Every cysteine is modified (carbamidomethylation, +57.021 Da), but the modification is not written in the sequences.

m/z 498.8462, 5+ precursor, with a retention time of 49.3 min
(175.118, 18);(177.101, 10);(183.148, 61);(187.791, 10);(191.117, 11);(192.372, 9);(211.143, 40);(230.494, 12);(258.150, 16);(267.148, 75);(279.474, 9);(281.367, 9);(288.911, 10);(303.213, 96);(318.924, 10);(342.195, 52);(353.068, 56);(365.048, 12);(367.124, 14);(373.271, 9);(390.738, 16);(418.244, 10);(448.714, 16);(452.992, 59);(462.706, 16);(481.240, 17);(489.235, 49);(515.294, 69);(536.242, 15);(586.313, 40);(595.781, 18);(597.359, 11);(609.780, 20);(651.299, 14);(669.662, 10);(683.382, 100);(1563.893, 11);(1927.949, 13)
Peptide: FFGPSHHFGGFTPLYDPAPDKR
Posterior probability: 90%
Other possibilities: none found
Modifications: none | Monoisotopic mass: 2489.1917 Da | Bonds covered: 9 of 21 | Precursor neutral mass: 2489.195 Da | Order not fixed by the main ion series: F1-S5, H6-F11, P13-L14, Y15-D16, P17-A18
Assigned peaks:
mz,ion
175.12,y1
183.15,PL-CO internal
211.14,PL internal
258.15,y4++
267.15,a2
303.21,y2
342.20,y6++
418.24,y3
481.24,y8++
489.24,PLYD internal
515.29,y4
536.24,b5
586.31,y10++
609.78,b11++
651.30,b12-H2O++
683.38,y6

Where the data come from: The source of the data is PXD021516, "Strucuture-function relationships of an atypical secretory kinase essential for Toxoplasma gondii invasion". The sample was prepared from Toxoplasma gondii GT1. Digestion of the proteins employed trypsin. Data acquired on Q Exactive Plus.